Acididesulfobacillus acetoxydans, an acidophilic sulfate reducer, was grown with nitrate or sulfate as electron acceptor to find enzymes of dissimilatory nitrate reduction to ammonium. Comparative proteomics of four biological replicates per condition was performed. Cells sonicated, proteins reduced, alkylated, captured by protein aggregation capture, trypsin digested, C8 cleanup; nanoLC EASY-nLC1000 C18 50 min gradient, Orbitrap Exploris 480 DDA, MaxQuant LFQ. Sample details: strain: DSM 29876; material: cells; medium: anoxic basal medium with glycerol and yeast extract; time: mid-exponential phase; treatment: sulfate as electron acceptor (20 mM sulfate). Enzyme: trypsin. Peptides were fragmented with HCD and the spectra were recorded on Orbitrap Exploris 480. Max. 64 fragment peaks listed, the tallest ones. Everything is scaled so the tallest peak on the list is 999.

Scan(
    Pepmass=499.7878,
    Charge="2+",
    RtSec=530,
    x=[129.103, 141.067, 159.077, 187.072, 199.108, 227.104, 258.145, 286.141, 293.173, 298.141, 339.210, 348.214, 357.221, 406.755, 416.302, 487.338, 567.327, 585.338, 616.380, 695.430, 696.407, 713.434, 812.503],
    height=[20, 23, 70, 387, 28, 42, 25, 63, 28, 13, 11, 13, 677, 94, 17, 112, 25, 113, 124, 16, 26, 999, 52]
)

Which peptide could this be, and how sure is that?
GEVPEAIRK, 0.99

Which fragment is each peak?
ion	m/z
y1-H2O+	129.10
a2+	159.08
b2+	187.07
internal PE-CO	199.11
internal PE	227.10
a3+	258.15
b3+	286.14
internal PEA	298.14
y6-H2O++	348.21
y6++	357.22
y7++	406.76
y3+	416.30
y4+	487.34
internal PEAIR	567.33
y5+	616.38
y6-H2O+	695.43
y6-NH3+	696.41
y6+	713.43
y7+	812.50

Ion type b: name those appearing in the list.
b2 and b3.